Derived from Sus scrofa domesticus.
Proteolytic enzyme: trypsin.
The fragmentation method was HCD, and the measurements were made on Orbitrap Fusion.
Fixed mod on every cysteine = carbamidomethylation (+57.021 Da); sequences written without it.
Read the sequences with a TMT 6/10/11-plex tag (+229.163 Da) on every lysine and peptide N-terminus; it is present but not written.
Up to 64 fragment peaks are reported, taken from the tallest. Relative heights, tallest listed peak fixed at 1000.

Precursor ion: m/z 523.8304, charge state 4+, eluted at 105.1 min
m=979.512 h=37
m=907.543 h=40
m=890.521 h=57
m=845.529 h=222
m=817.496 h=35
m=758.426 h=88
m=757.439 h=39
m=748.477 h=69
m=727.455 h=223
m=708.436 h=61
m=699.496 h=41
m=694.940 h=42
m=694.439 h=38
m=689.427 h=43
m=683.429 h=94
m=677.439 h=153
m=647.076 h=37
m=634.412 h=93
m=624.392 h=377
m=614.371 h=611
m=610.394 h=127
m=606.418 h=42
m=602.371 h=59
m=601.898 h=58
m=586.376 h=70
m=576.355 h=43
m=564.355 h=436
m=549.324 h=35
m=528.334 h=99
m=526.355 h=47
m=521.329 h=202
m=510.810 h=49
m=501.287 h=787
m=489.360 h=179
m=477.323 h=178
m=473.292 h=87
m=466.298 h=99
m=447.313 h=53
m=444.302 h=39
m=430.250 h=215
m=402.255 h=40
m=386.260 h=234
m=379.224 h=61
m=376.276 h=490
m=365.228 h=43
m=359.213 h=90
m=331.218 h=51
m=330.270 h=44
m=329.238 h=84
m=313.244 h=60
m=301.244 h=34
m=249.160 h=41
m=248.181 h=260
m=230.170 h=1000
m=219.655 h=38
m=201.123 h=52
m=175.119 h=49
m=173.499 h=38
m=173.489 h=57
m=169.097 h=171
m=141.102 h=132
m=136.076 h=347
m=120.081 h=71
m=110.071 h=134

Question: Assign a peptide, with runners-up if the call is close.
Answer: {"EAAILYKPAISTK": "confident, 99%"}

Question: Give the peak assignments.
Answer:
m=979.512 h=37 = ?
m=907.543 h=40 = ?
m=890.521 h=57 = b6
m=845.529 h=222 = y6
m=817.496 h=35 = ?
m=758.426 h=88 = ?
m=757.439 h=39 = ?
m=748.477 h=69 = y5
m=727.455 h=223 = b5
m=708.436 h=61 = b9^2
m=699.496 h=41 = ?
m=694.940 h=42 = ?
m=694.439 h=38 = ?
m=689.427 h=43 = ?
m=683.429 h=94 = y8^2
m=677.439 h=153 = y4
m=647.076 h=37 = ?
m=634.412 h=93 = internal-LYK
m=624.392 h=377 = b7^2
m=614.371 h=611 = b4
m=610.394 h=127 = ?
m=606.418 h=42 = ?
m=602.371 h=59 = ?
m=601.898 h=58 = y7^2
m=586.376 h=70 = a4
m=576.355 h=43 = ?
m=564.355 h=436 = y3
m=549.324 h=35 = ?
m=528.334 h=99 = ?
m=526.355 h=47 = internal-KPA
m=521.329 h=202 = internal-YK
m=510.810 h=49 = ?
m=501.287 h=787 = b3
m=489.360 h=179 = ?
m=477.323 h=178 = y2
m=473.292 h=87 = a3
m=466.298 h=99 = ?
m=447.313 h=53 = ?
m=444.302 h=39 = ?
m=430.250 h=215 = b2
m=402.255 h=40 = a2
m=386.260 h=234 = ?
m=379.224 h=61 = ?
m=376.276 h=490 = y1
m=365.228 h=43 = ?
m=359.213 h=90 = b1
m=331.218 h=51 = a1
m=330.270 h=44 = ?
m=329.238 h=84 = ?
m=313.244 h=60 = ?
m=301.244 h=34 = ?
m=249.160 h=41 = ?
m=248.181 h=260 = ?
m=230.170 h=1000 = tag ion
m=219.655 h=38 = ?
m=201.123 h=52 = internal-IS
m=175.119 h=49 = ?
m=173.499 h=38 = ?
m=173.489 h=57 = ?
m=169.097 h=171 = internal-PA
m=141.102 h=132 = internal-PA-CO
m=136.076 h=347 = imm(Y)
m=120.081 h=71 = ?
m=110.071 h=134 = ?

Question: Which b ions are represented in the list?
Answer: b1, b2, b3, b4, b5, b6, b7 and b9.

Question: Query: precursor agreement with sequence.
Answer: A theoretical m/z of 523.8301 puts the error at +0.6 ppm.

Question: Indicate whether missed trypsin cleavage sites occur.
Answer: There are none.